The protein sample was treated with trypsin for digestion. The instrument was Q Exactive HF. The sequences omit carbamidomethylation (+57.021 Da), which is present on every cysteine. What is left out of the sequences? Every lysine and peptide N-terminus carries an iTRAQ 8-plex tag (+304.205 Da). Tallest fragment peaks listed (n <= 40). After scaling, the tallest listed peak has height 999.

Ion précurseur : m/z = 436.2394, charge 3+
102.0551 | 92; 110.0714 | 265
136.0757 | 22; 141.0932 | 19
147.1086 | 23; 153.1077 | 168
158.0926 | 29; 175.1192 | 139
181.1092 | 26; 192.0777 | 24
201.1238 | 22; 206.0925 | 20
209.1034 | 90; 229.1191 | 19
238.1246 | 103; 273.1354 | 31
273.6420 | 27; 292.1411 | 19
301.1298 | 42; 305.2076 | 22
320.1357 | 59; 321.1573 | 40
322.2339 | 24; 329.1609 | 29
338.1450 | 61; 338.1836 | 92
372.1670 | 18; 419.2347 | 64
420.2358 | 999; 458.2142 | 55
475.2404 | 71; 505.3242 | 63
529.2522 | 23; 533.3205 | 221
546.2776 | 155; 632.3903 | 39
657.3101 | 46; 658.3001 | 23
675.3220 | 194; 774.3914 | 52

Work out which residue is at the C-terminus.
Arginine, R.

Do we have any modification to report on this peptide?
Negative.

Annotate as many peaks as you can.
175.1192 → y_1
338.1836 → y_2
475.2404 → y_3
238.1246 → y_3 2+
546.2776 → y_4
273.6420 → y_4 2+
675.3220 → y_5
774.3914 → y_6
420.2358 → b_1
533.3205 → b_2
632.3903 → b_3
158.0926 → y_1-NH3
321.1573 → y_2-NH3
458.2142 → y_3-NH3
529.2522 → y_4-NH3
657.3101 → y_5-H2O
658.3001 → y_5-NH3
329.1609 → y_5-H2O 2+
505.3242 → a_2
181.1092 → int. AH-CO
201.1238 → int. VE-CO
209.1034 → int. AH
229.1191 → int. VE
273.1354 → int. HY-CO
301.1298 → int. HY
320.1357 → int. EAH-H2O
338.1450 → int. EAH
372.1670 → int. AHY
102.0551 → imm E
110.0714 → imm H
136.0757 → imm Y

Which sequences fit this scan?
1. DIVEAHYR, very strong